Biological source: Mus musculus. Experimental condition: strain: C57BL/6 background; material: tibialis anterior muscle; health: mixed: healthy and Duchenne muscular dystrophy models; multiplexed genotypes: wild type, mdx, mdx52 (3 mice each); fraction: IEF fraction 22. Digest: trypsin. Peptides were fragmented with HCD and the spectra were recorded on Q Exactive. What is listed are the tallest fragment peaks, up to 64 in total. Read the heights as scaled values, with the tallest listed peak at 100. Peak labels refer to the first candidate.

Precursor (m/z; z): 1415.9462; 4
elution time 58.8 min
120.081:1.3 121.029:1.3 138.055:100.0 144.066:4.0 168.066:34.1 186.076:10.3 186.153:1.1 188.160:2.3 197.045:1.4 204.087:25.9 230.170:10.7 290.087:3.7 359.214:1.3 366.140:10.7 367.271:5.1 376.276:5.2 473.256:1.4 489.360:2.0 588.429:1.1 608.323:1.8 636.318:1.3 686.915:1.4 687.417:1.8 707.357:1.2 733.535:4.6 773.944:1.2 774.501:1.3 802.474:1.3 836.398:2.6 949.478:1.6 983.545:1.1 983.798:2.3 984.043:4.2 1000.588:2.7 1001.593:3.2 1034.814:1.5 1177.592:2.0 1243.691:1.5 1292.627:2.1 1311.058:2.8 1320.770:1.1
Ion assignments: no ion series assigned
Proposed sequence: none found
Observed mass: 5659.756 Da